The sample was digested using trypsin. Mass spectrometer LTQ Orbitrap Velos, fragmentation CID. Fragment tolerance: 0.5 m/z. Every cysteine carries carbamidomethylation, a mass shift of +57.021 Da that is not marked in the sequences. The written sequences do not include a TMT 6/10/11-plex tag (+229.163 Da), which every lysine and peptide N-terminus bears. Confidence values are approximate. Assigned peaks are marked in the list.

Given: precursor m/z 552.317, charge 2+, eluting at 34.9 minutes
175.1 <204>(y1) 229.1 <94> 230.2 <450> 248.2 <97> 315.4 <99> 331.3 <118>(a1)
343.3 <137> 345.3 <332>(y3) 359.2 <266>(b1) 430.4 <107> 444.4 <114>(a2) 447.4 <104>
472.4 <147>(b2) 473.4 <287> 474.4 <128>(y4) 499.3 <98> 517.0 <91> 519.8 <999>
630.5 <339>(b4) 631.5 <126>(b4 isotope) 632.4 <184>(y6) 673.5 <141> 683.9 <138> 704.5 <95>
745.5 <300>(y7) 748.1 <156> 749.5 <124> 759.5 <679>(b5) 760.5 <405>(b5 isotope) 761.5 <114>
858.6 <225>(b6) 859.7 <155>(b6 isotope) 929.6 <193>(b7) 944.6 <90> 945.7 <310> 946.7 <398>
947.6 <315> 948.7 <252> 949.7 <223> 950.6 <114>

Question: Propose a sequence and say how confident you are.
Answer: EISAEVAR
Confidence: 98%
Other possibilities: n/a

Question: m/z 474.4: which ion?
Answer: m/z 474.4 is assigned as y4, that is, the last 4 residues (EVAR), charge 1+.

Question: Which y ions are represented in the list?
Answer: y1, y3, y4, y6 and y7.